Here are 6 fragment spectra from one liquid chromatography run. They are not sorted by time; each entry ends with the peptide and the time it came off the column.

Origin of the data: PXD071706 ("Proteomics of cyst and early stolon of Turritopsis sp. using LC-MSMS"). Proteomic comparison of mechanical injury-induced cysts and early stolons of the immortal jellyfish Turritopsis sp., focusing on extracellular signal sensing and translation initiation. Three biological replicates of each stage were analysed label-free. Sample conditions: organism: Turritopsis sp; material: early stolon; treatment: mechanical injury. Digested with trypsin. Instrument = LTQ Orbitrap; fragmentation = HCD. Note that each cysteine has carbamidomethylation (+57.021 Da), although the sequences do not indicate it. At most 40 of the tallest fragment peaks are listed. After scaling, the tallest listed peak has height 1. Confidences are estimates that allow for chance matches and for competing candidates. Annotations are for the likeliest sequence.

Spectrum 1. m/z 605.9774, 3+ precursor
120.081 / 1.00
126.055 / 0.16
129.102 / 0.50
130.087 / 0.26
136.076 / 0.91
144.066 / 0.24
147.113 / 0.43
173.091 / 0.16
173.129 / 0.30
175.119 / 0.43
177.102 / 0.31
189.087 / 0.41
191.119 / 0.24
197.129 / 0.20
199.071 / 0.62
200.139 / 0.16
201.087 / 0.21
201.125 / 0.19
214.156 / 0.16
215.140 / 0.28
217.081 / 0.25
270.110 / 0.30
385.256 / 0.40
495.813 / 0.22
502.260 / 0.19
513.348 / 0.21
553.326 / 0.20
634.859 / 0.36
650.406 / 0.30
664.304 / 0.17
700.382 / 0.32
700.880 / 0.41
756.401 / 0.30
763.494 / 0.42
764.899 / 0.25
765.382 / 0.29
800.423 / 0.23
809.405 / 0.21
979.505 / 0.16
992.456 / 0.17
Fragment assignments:
136.076,Imm-Y
173.091,internal-TA
175.119,y1
189.087,a2
199.071,b2-H2O
201.087,internal-AE
217.081,b2
270.110,b3-H2O
385.256,y3
495.813,y8^2+
513.348,y4
553.326,y9^2+
634.859,y10^2+
650.406,y5
700.382,y11^2+
700.880,y11^2+ isotope
763.494,y6
764.899,y12^2+
800.423,y13^2+
Shortlist:
1. DTAEMYDNILHKPLR (prob. 99%)
Elution time: 39.4 minutes

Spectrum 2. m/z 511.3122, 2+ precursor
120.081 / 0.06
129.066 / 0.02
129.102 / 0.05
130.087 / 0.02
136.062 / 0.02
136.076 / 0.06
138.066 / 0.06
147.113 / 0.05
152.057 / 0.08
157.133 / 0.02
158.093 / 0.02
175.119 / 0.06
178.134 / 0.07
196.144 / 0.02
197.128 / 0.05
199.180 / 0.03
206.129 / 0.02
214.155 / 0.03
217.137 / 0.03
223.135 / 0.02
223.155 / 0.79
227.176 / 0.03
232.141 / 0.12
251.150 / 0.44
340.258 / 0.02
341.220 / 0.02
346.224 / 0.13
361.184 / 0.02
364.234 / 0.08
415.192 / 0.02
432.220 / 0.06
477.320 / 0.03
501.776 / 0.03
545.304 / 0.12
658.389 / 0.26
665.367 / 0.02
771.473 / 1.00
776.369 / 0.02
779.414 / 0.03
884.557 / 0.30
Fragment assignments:
158.093,y1-NH3
175.119,y1
199.180,internal-LI-CO
223.155,a2
227.176,internal-LI
232.141,y2
251.150,b2
340.258,internal-LIL
346.224,b3-H2O
361.184,y3
364.234,b3
415.192,y4-NH3
432.220,y4
477.320,b4
545.304,y5
658.389,y6
771.473,y7
884.557,y8
Shortlist:
1. HLILLAEGR (prob. 99%)
Elution time: 30.1 minutes

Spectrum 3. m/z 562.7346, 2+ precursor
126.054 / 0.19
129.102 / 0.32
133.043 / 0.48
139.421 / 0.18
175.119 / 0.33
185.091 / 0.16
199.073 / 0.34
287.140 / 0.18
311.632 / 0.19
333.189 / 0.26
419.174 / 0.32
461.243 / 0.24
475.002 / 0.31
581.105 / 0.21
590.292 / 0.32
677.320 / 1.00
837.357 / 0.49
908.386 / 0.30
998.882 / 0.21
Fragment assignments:
133.043,Imm-C(cam)
175.119,y1
199.073,b2-H2O
287.140,y5-NH3^2+
333.189,y3
419.174,y7^2+
461.243,y4
590.292,y5
677.320,y6
837.357,y7
908.386,y8
Shortlist:
1. ESACSEQSAR (prob. 99%)
Elution time: 10.9 minutes

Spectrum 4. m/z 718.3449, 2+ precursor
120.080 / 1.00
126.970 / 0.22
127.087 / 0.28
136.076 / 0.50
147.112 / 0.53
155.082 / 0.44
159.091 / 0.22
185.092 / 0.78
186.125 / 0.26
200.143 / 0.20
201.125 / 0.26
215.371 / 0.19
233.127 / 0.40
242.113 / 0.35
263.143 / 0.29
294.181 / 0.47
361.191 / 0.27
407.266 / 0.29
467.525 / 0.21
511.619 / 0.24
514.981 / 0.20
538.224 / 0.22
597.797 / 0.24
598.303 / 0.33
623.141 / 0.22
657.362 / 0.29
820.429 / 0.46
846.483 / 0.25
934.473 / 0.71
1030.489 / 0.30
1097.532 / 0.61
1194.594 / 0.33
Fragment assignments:
120.080,Imm-F
127.087,internal-GP-CO
136.076,Imm-Y
147.112,y1
155.082,internal-GP
185.092,b2
242.113,b3
294.181,y2
407.266,y3
597.797,y9^2+
598.303,y9^2+ isotope
657.362,y5
820.429,y6
934.473,y7
1097.532,y8
1194.594,y9
Shortlist:
1. [Acetyl]-AAGPYNYSYIFK (prob. 99%)
Elution time: 58.8 minutes

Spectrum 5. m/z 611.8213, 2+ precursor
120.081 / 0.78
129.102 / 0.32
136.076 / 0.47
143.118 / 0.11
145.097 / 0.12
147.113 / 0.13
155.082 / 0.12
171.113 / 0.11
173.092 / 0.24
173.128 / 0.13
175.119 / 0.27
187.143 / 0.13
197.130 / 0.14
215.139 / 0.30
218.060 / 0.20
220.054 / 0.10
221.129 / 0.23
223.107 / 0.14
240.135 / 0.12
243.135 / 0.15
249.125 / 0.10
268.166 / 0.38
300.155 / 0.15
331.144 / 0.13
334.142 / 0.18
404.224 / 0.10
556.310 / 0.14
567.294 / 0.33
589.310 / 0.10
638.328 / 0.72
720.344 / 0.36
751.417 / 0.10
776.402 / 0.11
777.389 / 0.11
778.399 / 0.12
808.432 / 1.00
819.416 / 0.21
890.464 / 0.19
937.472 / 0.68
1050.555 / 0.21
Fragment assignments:
136.076,Imm-Y
143.118,internal-GI-CO
145.097,a2
155.082,b2-H2O
171.113,internal-GI
173.092,b2
175.119,y1
187.143,internal-TL-CO
197.130,internal-TL-H2O
215.139,internal-TL
243.135,internal-LE
268.166,b3-H2O
300.155,internal-LEG
404.224,y3
567.294,y4
638.328,y5
751.417,y6
808.432,y7
819.416,b8
937.472,y8
1050.555,y9
Shortlist:
1. ATLEGIAYQTR (prob. 90%)
Elution time: 34.4 minutes

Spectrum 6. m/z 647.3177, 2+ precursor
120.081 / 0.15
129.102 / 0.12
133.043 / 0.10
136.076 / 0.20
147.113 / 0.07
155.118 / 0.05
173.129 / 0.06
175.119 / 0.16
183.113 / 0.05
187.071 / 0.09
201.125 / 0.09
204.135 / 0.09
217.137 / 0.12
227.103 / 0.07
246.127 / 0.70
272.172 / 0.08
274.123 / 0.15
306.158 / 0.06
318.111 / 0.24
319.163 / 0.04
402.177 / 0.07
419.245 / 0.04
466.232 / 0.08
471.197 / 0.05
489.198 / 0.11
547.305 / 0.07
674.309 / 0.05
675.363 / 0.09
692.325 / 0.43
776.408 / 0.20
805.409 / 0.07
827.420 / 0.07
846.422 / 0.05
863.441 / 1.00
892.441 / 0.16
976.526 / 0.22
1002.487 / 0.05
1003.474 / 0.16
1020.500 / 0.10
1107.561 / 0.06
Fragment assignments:
175.119,y1
187.071,b2
306.158,y2
318.111,b3
419.245,y3
547.305,y4
675.363,y5
776.408,y6
846.422,y7-NH3
863.441,y7
976.526,y8
1107.561,y9
Shortlist:
1. ADMISTQQLMR (prob. 99%)
Elution time: 39.0 minutes